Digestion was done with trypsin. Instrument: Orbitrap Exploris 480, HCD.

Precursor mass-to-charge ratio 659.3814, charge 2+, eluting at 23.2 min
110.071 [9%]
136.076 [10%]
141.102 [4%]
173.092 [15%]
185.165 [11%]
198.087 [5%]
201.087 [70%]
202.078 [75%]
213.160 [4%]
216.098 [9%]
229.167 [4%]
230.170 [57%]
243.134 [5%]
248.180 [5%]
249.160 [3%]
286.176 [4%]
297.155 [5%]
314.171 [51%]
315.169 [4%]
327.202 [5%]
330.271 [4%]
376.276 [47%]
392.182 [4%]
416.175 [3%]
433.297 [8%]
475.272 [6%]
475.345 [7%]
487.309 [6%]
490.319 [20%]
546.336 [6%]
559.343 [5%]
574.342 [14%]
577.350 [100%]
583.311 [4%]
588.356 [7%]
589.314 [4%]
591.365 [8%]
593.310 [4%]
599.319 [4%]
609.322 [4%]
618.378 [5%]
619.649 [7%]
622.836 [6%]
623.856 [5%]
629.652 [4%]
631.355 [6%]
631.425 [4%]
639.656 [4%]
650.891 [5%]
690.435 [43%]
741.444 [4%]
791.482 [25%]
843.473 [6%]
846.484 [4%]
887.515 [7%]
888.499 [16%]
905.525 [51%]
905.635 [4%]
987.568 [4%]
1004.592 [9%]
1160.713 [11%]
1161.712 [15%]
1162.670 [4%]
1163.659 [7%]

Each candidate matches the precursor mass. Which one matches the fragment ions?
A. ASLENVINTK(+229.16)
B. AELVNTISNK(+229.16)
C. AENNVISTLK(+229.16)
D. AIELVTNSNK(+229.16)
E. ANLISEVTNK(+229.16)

Chosen: B (AELVNTISNK(+229.16)). Matched b and y ions: 3 for A, 10 for B, 4 for C, 6 for D and 5 for E.

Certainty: secure, 99%
Fragment assignments:
y3 577.350
b2 201.087
whole tag 230.170
y6 905.525
b3 314.171
y1 376.276
y4 690.435
y5 791.482
y2 490.319
y6-NH3 888.499
a2 173.092
int. LV-CO 185.165
int. NT 216.098
y7 1004.592
y6-H2O 887.515
y8^2 559.343
int. LVN 327.202
int. NT-H2O 198.087
int. EL 243.134
int. LV 213.160
y7-NH3 987.568
a3 286.176